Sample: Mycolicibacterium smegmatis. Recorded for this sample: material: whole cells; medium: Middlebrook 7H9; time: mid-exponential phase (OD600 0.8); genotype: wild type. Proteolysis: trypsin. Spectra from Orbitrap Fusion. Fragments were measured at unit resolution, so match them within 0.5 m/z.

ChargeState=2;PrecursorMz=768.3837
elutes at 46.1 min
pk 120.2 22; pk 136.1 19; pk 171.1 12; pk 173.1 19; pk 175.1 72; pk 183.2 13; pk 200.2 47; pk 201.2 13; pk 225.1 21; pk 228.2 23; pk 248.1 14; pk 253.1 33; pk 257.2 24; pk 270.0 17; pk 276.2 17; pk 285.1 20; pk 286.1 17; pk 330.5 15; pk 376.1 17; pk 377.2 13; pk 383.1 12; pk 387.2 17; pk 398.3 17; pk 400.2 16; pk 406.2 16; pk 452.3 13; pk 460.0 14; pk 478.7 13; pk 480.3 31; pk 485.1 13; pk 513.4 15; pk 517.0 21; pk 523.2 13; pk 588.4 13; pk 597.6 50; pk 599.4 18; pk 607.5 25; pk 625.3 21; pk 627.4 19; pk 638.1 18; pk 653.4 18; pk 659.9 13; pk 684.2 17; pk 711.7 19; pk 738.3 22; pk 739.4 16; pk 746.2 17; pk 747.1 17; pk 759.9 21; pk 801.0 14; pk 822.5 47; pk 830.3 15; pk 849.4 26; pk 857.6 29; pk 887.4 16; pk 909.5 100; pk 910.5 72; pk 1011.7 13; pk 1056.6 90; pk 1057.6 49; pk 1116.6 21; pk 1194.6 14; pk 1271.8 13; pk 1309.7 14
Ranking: {"NLDHFSSQGYLVR": "very strong"}
Modifications: none; Formula: C68H102N20O21; Monoisotopic mass: 1534.7528 Da; Bonds covered: 9 of 12; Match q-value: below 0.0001; Protein match: Ectoine hydroxylase (MSMEI_3808, I7GAT4); Order taken from the database: S7-Q8, G9-Y10, L11-V12
Peak annotations:
  175.1 y1
  387.2 y3
  607.5 y5
  822.5 y7
  909.5 y8
  1056.6 y9
  597.6 y10++
  711.7 y12++
  228.2 b2
  480.3 b4
  627.4 b5
  257.2 y2-NH3
  200.2 a2
  452.3 a4
  599.4 a5
  120.2 immonium F
  136.1 immonium Y
  910.5 y8 13C
  1057.6 y9 13C